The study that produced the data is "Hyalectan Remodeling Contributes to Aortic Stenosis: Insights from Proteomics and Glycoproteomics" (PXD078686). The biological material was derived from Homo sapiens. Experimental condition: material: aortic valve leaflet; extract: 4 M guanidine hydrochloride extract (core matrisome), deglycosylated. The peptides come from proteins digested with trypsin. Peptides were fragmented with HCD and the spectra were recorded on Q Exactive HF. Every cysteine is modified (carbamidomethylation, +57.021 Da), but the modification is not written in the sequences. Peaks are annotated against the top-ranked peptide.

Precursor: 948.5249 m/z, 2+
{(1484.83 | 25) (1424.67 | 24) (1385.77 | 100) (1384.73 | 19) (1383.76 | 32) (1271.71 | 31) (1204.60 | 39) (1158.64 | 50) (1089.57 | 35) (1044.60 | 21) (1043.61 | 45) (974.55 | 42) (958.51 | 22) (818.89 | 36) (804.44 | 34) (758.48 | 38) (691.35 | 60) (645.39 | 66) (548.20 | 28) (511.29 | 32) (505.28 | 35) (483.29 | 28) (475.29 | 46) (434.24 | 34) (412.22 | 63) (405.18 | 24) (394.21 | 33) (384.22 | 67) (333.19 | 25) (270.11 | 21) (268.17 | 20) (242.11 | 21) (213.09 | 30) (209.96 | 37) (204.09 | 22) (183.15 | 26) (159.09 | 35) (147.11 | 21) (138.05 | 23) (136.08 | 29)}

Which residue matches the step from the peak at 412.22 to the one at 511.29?
Gap of 99.07 observed, consistent with residue mass 99.07 for valine (V).

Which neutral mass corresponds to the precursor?
Take the m/z, subtract 1.00728, multiply what remains by 2, and you get 1895.035 Da.

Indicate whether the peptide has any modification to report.
No.

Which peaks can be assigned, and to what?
[(147.11, "y1 +K"), (475.29, "y4 +NTL"), (645.39, "y6 +GI"), (758.48, "y7 +I"), (1043.61, "y10 +GEV"), (1158.64, "y11 +D"), (1271.71, "y12 +L"), (1385.77, "y13 +N"), (1484.83, "y14 +V"), (412.22, "b5"), (511.29, "b6 +V"), (394.21, "b5-H2O"), (384.22, "a5"), (483.29, "a6"), (268.17, "int GPL")]

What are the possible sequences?
SGGPLVNLDGEVIGINTLK - confident, 99%

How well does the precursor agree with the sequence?
The m/z should be 948.5255 in theory, so the error is -0.6 ppm.

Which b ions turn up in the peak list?
b5 and b6.

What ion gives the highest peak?
You are looking at y13 at m/z 1385.77, which corresponds to the last 13 residues (NLDGEVIGINTLK), charge 1+.